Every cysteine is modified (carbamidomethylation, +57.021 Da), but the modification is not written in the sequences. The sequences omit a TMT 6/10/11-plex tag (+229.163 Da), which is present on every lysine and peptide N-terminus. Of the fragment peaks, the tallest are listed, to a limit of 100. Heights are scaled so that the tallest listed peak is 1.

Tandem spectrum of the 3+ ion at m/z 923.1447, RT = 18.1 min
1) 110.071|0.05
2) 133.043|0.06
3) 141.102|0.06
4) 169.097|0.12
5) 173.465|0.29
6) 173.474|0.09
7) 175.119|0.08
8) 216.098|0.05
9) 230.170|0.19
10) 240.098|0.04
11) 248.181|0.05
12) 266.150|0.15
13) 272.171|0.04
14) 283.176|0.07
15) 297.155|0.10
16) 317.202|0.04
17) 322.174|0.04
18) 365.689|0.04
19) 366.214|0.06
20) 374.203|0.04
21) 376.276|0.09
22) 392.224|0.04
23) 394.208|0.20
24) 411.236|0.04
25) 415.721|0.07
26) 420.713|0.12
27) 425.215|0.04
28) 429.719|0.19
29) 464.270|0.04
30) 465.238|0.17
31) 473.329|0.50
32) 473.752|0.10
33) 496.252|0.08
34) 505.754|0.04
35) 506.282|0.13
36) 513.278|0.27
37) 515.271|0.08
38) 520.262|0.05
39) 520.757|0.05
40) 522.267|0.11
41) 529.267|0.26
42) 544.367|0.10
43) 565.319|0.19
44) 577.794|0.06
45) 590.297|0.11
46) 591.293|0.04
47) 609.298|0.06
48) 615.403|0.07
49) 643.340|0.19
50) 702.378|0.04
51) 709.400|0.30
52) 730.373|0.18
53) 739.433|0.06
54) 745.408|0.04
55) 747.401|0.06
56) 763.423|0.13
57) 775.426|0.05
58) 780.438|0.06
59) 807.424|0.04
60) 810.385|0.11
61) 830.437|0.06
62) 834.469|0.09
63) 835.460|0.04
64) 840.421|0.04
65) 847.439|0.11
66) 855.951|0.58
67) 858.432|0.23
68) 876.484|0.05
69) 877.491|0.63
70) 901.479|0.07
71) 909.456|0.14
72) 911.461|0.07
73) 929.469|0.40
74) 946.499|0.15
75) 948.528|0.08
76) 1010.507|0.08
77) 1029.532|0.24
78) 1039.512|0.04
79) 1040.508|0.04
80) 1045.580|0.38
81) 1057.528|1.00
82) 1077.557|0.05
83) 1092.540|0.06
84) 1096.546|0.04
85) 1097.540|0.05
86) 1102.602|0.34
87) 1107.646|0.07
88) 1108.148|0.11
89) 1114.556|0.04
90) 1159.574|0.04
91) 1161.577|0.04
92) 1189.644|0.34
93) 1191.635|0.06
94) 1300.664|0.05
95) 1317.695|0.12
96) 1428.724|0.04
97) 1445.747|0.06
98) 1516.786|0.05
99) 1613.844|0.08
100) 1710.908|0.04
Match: FEHSQAQPPAQQSGPAPAPVPSGPR (0.99)
Monoisotopic mass: 2766.4041 Da
Matched intensity: 71%
Protein: Putative sequence-specific DNA binding protein (CTHT_0024280, G0S5C1)
Location: 617-641
Protein's organism: Chaetomium thermophilum
Annotation:
1057.53	b7
877.49	y9
855.95	y18(2+)
929.47	b6
1045.58	y11
1189.64	y13
1102.60	y12
709.40	y7
513.28	y5
529.27	b7(2+)
1029.53	a7
858.43	b5
394.21	internal-AQPP
643.34	b3
429.72	b5(2+)
230.17	tag ion
730.37	b4
465.24	b6(2+)
266.15	internal-PPA
946.50	y20-H2O(2+)
506.28	b2
1317.70	y14
420.71	b5-H2O(2+)
169.10	internal-PA
522.27	internal-PPAQQ
847.44	y18-NH3(2+)
297.16	internal-AQP
948.53	y10
496.25	y5-NH3
175.12	y1
1613.84	y17
911.46	b6-H2O
901.48	a6
1445.75	y15
780.44	y8
830.44	a5
577.79	b8(2+)
141.10	internal-PA-CO
609.30	internal-PPAQQS
1300.66	y14-NH3
520.26	b7-H2O(2+)
1516.79	y16
520.76	b7-NH3(2+)
216.10	internal-SQ
110.07	imm(H)
322.17	b3(2+)
840.42	b5-H2O
272.17	y2
1428.72	y15-NH3
807.42	y17(2+)
1040.51	b7-NH3
365.69	b4(2+)
702.38	a4
1039.51	b7-H2O
1710.91	y18
425.22	internal-QAQP

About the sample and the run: The sample was obtained from Thermochaetoides thermophila. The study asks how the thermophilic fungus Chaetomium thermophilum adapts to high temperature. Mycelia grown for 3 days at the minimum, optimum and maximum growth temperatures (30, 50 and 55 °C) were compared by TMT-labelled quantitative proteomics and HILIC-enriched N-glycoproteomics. Experimental condition: strain: CGMCC 3.17990; material: mycelium; medium: CCM medium; time: 3 days growth; temperature: 30, 50 and 55 °C mixed in one TMT set; fraction: 4. Protease: trypsin. Instrument = Q Exactive Plus; fragmentation = HCD.